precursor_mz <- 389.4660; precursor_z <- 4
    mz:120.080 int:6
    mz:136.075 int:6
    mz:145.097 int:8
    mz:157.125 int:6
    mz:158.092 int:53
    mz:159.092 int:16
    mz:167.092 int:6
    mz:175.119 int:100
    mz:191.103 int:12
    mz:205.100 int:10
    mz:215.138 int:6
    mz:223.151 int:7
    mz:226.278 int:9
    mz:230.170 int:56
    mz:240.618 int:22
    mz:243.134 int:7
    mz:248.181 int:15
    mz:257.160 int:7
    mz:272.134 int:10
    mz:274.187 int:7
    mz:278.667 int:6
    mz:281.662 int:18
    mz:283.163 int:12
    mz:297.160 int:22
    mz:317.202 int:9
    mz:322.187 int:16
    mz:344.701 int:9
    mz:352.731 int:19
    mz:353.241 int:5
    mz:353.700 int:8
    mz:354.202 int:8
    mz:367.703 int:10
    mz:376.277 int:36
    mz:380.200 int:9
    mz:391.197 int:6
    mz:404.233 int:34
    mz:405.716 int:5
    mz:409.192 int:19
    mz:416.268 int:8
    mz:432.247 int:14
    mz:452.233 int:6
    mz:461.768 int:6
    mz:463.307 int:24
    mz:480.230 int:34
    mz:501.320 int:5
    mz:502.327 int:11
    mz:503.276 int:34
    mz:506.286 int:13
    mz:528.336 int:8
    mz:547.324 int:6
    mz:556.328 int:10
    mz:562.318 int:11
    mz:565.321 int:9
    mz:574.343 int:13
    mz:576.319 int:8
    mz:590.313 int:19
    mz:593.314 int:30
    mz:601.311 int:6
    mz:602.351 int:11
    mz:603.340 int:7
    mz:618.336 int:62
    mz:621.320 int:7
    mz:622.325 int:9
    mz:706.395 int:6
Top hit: RDHALLEEQSK[TMT6plex] [99%]
Mods: a TMT 6/10/11-plex tag on K11; Monoisotopic mass: 1553.8365 Da; Mass error: -1.0 ppm; Taxon: Homo sapiens; Precursor neutral mass: 1553.835 Da; Order taken from the database: R1-D2, E7-Q9
Labelled peaks: b3++ = 205.100; y2-H2O++ = 223.151; tag ion = 230.170; b4++ = 240.618; b2+ = 272.134; b5++ = 297.160; int(HAL) = 322.187; b6-H2O++ = 344.701; b6++ = 353.700; y1+ = 376.277; b3+ = 409.192; a4+ = 452.233; y2+ = 463.307; b4+ = 480.230; y8-NH3++ = 565.321; y3-NH3+ = 574.343; b5+ = 593.314; b6+ = 706.395

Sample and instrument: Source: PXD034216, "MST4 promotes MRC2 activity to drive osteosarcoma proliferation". The sample under study is from Homo sapiens. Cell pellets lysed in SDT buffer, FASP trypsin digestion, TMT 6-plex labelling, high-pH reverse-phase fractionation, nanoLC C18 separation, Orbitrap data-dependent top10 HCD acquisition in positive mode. Recorded for this sample: strain: SaOS-2; material: osteosarcoma cells; tmt mix: MST4 overexpression and empty vector control, three replicates each. Proteolysis: trypsin. MS2 spectra: HCD, acquired on Orbitrap Fusion.